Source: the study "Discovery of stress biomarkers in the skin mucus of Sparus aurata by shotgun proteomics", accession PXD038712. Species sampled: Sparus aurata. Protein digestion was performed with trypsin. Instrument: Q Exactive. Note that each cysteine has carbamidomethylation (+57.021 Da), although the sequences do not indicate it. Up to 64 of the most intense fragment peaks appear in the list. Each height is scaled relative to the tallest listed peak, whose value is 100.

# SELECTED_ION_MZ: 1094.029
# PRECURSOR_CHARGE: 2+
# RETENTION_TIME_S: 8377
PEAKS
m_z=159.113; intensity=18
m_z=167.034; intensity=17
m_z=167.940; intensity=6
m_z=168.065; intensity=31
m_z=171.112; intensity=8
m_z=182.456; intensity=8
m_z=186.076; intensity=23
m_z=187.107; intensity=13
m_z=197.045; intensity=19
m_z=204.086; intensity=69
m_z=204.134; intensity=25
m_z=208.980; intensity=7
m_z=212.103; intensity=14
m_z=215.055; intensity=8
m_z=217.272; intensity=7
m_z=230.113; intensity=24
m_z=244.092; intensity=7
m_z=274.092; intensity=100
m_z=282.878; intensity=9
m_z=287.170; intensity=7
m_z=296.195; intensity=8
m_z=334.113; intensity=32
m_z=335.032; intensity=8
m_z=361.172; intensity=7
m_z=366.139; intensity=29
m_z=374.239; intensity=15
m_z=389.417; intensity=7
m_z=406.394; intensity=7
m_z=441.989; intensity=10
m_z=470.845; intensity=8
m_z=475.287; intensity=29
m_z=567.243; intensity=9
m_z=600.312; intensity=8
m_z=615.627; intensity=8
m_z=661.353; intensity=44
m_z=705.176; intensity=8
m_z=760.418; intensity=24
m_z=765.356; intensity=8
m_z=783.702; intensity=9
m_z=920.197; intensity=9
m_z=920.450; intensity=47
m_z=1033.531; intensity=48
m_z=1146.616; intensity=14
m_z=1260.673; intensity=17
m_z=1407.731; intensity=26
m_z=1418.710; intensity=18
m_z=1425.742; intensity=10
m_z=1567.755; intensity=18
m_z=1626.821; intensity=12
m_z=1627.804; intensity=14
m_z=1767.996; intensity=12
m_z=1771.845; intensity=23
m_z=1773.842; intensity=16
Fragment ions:
204.13,y2 +GK
374.24,y4 +GI
475.29,y5 +T
661.35,y7 +GE
760.42,y8 +V
920.45,y9 +C
1033.53,y10 +L
1146.62,y11 +I
1260.67,y12 +N
1407.73,y13 +F
1567.76,y14 +C
1771.85,y16 +GF
187.11,b2 +SV
159.11,a2
Candidates: {"SVTQGFCFNILCVGETGIGK": "almost certain"}
Elemental formula: C95H151N25O30S2; Calculated monoisotopic mass: 2186.0500 Da; Backbone bonds with an ion: 13 of 19; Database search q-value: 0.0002; Organism: Sparus aurata; Neutral mass: 2186.043 Da; Order not shown by the fragments: S1-V2, T3-Q4, G5-F6, G14-E15, G17-I18, G19-K20